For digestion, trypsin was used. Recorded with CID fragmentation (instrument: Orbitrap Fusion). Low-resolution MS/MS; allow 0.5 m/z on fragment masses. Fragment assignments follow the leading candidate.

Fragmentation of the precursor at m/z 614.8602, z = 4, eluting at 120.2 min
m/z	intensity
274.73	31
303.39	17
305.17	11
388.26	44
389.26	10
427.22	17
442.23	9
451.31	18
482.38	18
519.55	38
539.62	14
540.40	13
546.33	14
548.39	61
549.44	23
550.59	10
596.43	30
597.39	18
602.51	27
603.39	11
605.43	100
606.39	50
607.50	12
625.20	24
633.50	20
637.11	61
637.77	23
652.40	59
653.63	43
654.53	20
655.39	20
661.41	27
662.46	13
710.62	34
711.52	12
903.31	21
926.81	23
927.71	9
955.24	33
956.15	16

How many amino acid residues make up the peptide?
14 residues in total.

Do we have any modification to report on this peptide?
Yes. Present: a TMTpro tag on the N-terminus, oxidation on M1, a TMTpro tag on K11 and a TMTpro tag on K14.

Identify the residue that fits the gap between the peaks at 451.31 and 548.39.
The interval measures 97.08 and matches proline (P), residue mass 97.05.

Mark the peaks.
{"y(1)": 451.31, "y(2)": 548.39, "y(2)^2": 274.73, "y(3)": 605.43, "y(3)^2": 303.39, "y(4)^2": 519.55, "y(6)^2": 633.50, "y(11)^2": 903.31, "y(11)^3": 602.51, "b(3)": 652.40, "b(8)^2": 596.43, "b(10)^2": 710.62, "b(11)^2": 926.81, "b(12)^2": 955.24, "y(2) isotope": 549.44, "y(3) isotope": 606.39}

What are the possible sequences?
1. (+304.21)-M(+15.99)SLPDVDLDLK(+304.21)GPK(+304.21), firm

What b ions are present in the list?
b3, b8, b10, b11 and b12.